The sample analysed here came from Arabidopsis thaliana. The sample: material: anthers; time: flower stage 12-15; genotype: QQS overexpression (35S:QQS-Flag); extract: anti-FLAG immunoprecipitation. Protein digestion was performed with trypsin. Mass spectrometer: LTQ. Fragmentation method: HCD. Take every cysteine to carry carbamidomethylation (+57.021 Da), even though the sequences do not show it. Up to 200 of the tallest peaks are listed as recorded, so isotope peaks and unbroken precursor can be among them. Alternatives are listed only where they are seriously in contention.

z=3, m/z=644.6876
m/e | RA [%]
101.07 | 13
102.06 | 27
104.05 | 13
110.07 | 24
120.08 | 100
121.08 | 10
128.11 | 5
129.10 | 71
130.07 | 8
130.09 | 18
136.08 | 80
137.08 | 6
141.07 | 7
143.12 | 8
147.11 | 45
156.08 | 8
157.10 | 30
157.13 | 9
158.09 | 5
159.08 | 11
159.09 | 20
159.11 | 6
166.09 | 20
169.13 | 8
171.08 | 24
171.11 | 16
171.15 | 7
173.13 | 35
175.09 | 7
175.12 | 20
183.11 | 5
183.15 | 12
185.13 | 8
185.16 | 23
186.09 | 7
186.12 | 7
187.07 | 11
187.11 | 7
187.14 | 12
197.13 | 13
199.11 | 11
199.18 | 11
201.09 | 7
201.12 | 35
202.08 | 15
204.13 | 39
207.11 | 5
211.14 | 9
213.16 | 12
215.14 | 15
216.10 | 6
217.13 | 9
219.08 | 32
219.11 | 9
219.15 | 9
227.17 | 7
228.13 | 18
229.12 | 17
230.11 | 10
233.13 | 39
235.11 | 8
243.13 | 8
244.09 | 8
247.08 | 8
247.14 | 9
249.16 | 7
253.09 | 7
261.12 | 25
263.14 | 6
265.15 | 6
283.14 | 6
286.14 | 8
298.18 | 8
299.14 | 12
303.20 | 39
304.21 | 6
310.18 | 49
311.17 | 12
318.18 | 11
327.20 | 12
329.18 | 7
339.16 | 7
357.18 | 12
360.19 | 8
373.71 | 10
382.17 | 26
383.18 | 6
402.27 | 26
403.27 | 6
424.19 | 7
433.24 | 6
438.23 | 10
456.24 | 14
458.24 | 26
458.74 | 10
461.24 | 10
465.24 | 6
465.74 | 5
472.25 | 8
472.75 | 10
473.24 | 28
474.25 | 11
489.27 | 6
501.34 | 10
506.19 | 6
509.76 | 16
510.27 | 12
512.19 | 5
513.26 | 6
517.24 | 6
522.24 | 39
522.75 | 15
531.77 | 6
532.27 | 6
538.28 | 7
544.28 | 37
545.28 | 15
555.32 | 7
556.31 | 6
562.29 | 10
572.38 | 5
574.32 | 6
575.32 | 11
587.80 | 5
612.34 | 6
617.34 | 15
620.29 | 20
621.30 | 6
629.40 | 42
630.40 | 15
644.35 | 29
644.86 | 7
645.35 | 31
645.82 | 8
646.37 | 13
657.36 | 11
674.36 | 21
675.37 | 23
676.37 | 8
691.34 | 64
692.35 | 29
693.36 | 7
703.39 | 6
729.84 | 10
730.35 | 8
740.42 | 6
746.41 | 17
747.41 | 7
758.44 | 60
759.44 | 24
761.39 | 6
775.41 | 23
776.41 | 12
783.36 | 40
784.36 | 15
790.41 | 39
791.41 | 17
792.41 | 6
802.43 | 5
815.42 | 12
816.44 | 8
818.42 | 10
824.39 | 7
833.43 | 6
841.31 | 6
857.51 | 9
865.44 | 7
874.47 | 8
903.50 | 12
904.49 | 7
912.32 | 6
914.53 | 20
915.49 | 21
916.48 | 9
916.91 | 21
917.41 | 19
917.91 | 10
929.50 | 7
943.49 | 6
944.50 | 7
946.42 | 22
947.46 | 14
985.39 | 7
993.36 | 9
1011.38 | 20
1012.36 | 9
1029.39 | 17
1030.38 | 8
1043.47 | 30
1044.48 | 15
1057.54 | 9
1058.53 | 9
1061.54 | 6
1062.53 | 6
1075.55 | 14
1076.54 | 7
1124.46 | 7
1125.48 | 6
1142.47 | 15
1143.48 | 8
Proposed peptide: TPVYTIASNAGVEGAVVVGK, almost certain, 99%
Elemental formula: C86H142N22O28 | Monoisotopic mass: 1931.0364 Da | Precursor error: +2.4 ppm | Cleavages seen: 17 of 19 | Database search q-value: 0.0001 | Order not shown by the fragments: T1-P2, N9-A10
Matched peaks:
| m/z | ion |
|---|---|
| 147.11 | y1+ +K |
| 204.13 | y2+ +G |
| 303.20 | y3+ +V |
| 402.27 | y4+ +V |
| 501.34 | y5+ +V |
| 572.38 | y6+ +A |
| 629.40 | y7+ +G |
| 758.44 | y8+ +E |
| 857.51 | y9+ +V |
| 914.53 | y10+ +G |
| 199.11 | b2+ +TP |
| 298.18 | b3+ +V |
| 461.24 | b4+ +Y |
| 562.29 | b5+ +T |
| 675.37 | b6+ +I |
| 746.41 | b7+ +A |
| 833.43 | b8+ +S |
| 1075.55 | b11+ +NAG |
| 129.10 | y1-H2O+ |
| 130.09 | y1-NH3+ |
| 186.12 | y2-H2O+ |
| 187.11 | y2-NH3+ |
| 740.42 | y8-H2O+ |
| 544.28 | b5-H2O+ |
| 657.36 | b6-H2O+ |
| 815.42 | b8-H2O+ |
| 1057.54 | b11-H2O+ |
| 1058.53 | b11-NH3+ |
| 171.11 | a2+ |
| 433.24 | a4+ |
| 228.13 | internal AGV |
| 286.14 | internal GVE |
| 327.20 | internal GAVV |
| 357.18 | internal AGVE |
| 360.19 | internal PVY |
| 574.32 | internal PVYTI |
| 102.06 | Imm-E |
| 136.08 | Imm-Y |
| 137.08 | Imm-Y isotope |
| 304.21 | y3+ isotope |
| 403.27 | y4+ isotope |
| 545.28 | b5-H2O+ isotope |
| 630.40 | y7+ isotope |
| 676.37 | b6+ isotope |
| 747.41 | b7+ isotope |
| 759.44 | y8+ isotope |